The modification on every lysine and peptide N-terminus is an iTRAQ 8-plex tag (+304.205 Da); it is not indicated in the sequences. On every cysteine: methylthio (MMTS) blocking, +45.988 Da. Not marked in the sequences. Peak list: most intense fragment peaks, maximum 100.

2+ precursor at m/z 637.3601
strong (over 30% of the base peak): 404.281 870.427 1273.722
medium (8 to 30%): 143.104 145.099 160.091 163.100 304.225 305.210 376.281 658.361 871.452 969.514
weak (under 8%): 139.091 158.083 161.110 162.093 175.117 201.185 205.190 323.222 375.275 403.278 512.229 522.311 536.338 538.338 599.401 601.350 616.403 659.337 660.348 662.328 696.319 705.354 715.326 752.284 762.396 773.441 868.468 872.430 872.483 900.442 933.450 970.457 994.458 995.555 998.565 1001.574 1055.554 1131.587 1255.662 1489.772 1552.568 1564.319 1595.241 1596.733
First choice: VPDQGAAGVR (good, 85%) or none of these (speculative, 15%)
Modifications: only the fixed ones | Calculated monoisotopic mass: 1272.7093 Da | Explained intensity: 34% | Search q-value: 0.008 | Source protein: Unconventional myosin-Ie (MYO1E, Q12965) | Observed mass: 1272.706 Da
Fragment annotation: y9 at 870.427, b1 at 404.281, y7 at 658.361, a1 at 376.281, whole tag at 305.210, y1 at 175.117, b6 at 872.483

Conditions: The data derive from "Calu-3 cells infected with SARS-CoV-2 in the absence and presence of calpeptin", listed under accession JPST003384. This one is from Homo sapiens. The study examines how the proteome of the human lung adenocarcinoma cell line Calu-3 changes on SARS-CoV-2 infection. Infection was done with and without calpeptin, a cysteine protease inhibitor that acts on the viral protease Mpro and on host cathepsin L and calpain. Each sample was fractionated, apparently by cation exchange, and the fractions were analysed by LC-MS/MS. Sample conditions: strain: Calu-3; material: cells. Protein cleavage by trypsin. MS instrument: TripleTOF 5600.